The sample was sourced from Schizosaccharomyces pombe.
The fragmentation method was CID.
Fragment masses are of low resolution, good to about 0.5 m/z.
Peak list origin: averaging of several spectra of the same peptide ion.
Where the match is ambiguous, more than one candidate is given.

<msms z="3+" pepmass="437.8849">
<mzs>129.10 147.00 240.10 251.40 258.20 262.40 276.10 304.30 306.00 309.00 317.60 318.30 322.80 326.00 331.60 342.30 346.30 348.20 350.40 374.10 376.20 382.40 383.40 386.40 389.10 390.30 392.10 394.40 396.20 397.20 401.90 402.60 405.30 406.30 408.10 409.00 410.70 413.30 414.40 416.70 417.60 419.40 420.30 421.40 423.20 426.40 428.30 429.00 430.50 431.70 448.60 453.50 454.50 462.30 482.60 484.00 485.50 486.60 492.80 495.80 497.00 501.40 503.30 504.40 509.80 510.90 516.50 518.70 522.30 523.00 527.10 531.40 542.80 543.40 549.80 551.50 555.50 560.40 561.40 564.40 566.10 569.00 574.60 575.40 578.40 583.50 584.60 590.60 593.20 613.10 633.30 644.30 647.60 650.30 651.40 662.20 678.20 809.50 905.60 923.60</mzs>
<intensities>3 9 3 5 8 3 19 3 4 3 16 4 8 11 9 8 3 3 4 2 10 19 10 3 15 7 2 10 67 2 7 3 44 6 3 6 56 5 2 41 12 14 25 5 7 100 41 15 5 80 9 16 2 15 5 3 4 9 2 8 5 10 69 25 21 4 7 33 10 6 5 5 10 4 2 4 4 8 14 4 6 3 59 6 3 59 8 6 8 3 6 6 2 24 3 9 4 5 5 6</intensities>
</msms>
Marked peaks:
| m/z | ion |
|---|---|
| 129.10 | y1-H2O |
| 147.00 | y1 |
| 276.10 | y2 |
| 322.80 | b5-H2O++ |
| 326.00 | y5++ |
| 331.60 | b5++ |
| 376.20 | y6++ |
| 389.10 | y3 |
| 396.20 | b6-H2O++ |
| 405.30 | b6++ |
| 462.30 | b7++ |
| 503.30 | y4 |
| 504.40 | y4 13C |
| 509.80 | b8-H2O++ |
| 518.70 | b8++ |
| 522.30 | y8-H2O++ |
| 561.40 | b4 |
| 583.50 | b9++ |
| 650.30 | y5 |
| 651.40 | y5 13C |
| 662.20 | b5 |
What it could be:
1. LHFYTM(+15.99)NLEK, probability 0.99
Mods: oxidation on M6
Chemical formula: C60H90N14O17S
Calculated mass: 1310.6329 Da
Intensity explained: 37%
Bond coverage: 6 of 9
From protein: Methylenetetrahydrofolate reductase 1 (met9, Q10258)
Location: 273-282